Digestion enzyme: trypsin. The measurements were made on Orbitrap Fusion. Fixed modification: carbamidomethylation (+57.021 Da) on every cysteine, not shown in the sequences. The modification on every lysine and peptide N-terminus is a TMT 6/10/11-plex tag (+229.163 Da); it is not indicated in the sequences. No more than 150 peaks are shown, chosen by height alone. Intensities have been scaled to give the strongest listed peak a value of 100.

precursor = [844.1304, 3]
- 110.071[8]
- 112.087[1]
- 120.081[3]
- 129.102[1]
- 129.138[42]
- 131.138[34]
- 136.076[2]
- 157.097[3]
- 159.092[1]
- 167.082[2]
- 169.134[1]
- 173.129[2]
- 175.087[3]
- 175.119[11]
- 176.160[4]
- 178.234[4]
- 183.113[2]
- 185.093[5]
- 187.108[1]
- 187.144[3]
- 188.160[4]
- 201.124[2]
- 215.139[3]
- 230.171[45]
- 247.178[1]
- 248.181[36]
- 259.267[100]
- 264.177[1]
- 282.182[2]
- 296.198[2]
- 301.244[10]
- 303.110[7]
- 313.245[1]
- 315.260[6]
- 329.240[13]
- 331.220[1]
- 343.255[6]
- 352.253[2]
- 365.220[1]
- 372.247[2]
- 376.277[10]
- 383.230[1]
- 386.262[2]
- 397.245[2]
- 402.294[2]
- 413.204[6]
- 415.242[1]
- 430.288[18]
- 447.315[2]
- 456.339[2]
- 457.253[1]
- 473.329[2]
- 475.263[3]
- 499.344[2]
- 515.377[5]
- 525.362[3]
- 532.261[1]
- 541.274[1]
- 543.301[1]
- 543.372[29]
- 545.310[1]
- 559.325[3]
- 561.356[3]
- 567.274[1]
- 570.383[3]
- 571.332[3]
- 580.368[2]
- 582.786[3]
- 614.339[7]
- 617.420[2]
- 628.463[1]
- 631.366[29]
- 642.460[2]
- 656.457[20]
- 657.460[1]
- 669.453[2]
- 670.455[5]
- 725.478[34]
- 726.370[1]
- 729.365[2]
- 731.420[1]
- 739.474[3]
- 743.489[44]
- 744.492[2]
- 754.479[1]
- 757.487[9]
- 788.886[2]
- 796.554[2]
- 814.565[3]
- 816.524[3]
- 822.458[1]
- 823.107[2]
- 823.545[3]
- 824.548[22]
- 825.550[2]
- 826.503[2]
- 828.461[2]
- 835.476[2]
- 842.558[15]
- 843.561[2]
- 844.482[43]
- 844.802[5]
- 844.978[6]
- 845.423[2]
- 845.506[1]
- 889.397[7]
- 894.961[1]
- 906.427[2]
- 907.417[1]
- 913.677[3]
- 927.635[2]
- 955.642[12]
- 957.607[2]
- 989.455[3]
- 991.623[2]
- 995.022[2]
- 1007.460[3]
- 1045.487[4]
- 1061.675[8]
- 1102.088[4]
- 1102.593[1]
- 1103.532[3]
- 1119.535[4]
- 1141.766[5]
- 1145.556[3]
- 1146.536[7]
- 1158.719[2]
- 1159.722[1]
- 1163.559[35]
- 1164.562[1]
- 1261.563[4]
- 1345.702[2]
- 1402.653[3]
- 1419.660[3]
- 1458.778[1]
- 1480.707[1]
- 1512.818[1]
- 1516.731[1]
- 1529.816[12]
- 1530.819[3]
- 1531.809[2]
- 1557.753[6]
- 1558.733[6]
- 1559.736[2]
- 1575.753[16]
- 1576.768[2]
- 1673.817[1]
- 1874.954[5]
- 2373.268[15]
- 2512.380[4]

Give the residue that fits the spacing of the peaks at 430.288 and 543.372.
The gap equals 113.084 and corresponds to leucine or isoleucine (L/I), which has a residue mass of 113.084.

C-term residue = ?
The residue is arginine (R).

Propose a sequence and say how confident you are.
VTIISVIPSIDTGVCDAQTRR
Confidence: 0.99

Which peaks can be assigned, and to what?
230.171: intact tag | 743.489: b5 | 129.138: reporter | 1163.559: y10 | 131.138: reporter | 725.478: b5-H2O | 631.366: y5 | 543.372: b3 | 824.548: b6-H2O | 656.457: b4 | 430.288: b2 | 1575.753: y14 | 329.240: b1 | 955.642: b7 | 175.119: y1 | 301.244: a1 | 889.397: y7-NH3 | 614.339: y5-NH3 | 1146.536: y10-NH3 | 1557.753: y14-H2O | 1558.733: y14-NH3 | 413.204: PSID internal | 185.093: PS internal | 515.377: a3 | 1874.954: y17 | 1261.563: y11-NH3 | 1045.487: y9-NH3 | 157.097: GV internal | 215.139: TI internal | 187.144: TI-CO internal | 1145.556: y10-H2O | 525.362: b3-H2O | 397.245: SVIP internal | 201.124: IS internal | 825.550: b6-H2O M+1 | 729.365: y6-NH3 | 906.427: y7 | 744.492: b5 M+1 | 1576.768: y14 M+1 | 167.082: PS-H2O internal | 173.129: IS-CO internal | 402.294: a2 | 183.113: IS-H2O internal | 1559.736: y14-NH3 M+1 | 657.460: b4 M+1 | 112.087: immonium R-NH3 | 331.220: y2 | 187.108: SV internal | 1164.562: y10 M+1 | 415.242: y3-NH3 | 628.463: a4 | 457.253: AQTR internal | 129.102: GV-CO internal | 543.301: y4-NH3

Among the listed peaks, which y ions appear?
y1, y2, y5, y7, y10, y14 and y17.

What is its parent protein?
Thiol peroxidase (tpx, P80864), residues 46 to 66.